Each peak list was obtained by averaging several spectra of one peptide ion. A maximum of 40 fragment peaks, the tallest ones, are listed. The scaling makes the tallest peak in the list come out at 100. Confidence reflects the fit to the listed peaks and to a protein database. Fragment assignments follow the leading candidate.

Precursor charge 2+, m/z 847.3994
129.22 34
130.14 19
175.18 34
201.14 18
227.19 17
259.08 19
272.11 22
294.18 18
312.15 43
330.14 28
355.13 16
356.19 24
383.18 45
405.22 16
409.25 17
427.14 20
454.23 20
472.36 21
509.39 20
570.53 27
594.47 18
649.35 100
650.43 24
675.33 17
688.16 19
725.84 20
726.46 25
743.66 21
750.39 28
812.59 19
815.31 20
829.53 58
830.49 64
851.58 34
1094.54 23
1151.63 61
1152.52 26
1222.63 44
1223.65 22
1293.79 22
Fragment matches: 294.18 (y_2), 649.35 (y_5), 750.39 (y_6), 851.58 (y_7), 1094.54 (y_10), 1151.63 (y_11), 1222.63 (y_12), 1293.79 (y_13), 259.08 (b_2), 330.14 (b_3), 472.36 (b_5), 129.22 (y_1-H2O), 405.22 (y_3-H2O), 312.15 (b_3-H2O), 383.18 (b_4-H2O), 454.23 (b_5-H2O), 650.43 (y_5+i), 1152.52 (y_11+i), 1223.65 (y_12+i)
Interpretation: EEAAAAGGSVTTPEEFK
Estimated confidence: 0.99
Other contenders: none close
Monoisotopic mass: 1692.7843 Da
Intensity explained: 55%
Bonds covered: 10 of 16
Order taken from the database: G8-V10, P13-E15, F16-K17

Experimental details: The material is from Zea mays. The fragments were produced by HCD. Fragment tolerance: 0.5 m/z.